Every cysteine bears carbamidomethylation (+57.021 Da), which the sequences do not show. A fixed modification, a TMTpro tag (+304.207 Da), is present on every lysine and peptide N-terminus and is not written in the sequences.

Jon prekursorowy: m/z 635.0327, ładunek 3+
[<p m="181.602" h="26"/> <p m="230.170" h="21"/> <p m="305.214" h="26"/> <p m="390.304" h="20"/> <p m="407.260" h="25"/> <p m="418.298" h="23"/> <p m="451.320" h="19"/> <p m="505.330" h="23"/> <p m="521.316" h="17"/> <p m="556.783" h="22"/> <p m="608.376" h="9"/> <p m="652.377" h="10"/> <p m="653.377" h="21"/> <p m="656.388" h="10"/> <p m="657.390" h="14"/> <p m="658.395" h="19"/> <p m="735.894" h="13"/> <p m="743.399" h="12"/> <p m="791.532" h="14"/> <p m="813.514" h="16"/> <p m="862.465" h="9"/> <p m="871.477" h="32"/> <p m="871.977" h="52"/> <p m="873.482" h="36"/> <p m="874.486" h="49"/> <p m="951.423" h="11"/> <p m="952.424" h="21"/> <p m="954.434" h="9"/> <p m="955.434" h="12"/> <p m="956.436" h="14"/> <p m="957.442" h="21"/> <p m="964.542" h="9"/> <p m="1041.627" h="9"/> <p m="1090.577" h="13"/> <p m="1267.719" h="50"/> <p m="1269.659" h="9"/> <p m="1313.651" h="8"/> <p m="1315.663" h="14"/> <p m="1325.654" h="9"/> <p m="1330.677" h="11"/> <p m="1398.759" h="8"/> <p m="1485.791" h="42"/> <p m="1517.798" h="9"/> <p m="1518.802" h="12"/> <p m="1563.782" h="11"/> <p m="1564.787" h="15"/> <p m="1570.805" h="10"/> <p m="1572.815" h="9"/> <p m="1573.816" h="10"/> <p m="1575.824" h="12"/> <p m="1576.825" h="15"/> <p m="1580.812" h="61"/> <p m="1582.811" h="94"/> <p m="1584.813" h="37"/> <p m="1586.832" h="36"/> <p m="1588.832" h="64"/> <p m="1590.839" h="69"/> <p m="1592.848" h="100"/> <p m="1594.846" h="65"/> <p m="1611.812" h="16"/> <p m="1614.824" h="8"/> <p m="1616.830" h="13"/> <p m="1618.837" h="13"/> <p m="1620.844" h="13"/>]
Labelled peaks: no ion series assigned
Likeliest peptide: unassigned
Neutral mass: 1902.076 Da

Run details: The sample was taken from Mus musculus. Sample details: multiplex: pooled TMTpro-16plex channels of mixed experimental conditions. Proteolytic enzyme: trypsin. MS2 spectra: HCD, acquired on Orbitrap Eclipse.